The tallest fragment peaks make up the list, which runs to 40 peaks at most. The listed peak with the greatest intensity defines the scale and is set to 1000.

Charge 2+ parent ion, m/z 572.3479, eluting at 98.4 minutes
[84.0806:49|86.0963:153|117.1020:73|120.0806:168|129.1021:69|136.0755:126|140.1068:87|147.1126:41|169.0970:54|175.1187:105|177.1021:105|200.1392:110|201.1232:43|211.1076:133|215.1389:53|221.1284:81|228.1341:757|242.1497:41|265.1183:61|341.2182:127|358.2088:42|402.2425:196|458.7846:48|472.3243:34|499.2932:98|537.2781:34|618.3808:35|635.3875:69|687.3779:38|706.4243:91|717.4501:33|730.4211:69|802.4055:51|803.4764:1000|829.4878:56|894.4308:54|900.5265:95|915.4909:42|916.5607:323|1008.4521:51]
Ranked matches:
1) VQLPAYLK[Propionyl]R (85%)
Formula: C54H90N14O13; Theoretical neutral mass: 1142.6812 Da; Matched intensity: 69%; Bonds covered: 6 of 8; Species: Homo sapiens; Stretches of unproven order: V1-Q2, L7-K8
Peak annotations: 175.1187 [y1] | 472.3243 [y3] | 635.3875 [y4] | 706.4243 [y5] | 803.4764 [y6] | 402.2425 [y6++] | 916.5607 [y7] | 458.7846 [y7++] | 228.1341 [b2] | 341.2182 [b3] | 211.1076 [b2-NH3] | 200.1392 [a2] | 169.0970 [internal-PA] | 242.1497 [internal-QL] | 86.0963 [imm(L/I)] | 136.0755 [imm(Y)]

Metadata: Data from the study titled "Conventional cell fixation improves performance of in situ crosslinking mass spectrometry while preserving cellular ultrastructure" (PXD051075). Species listed for the study: Escherichia coli and Homo sapiens. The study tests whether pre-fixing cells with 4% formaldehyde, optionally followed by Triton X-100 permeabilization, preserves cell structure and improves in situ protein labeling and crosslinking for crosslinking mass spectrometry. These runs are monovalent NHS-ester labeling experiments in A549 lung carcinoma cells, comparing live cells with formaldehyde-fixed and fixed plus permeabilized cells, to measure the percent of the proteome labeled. The sample: strain: A549; material: cells; treatment: 4% formaldehyde fixation; dose: 1 mM labeling reagent; time: 30 min labeling; medium: Ham's F-12K with 10% FBS. Protein cleavage by trypsin. Mass spectrometer Orbitrap Eclipse, fragmentation HCD.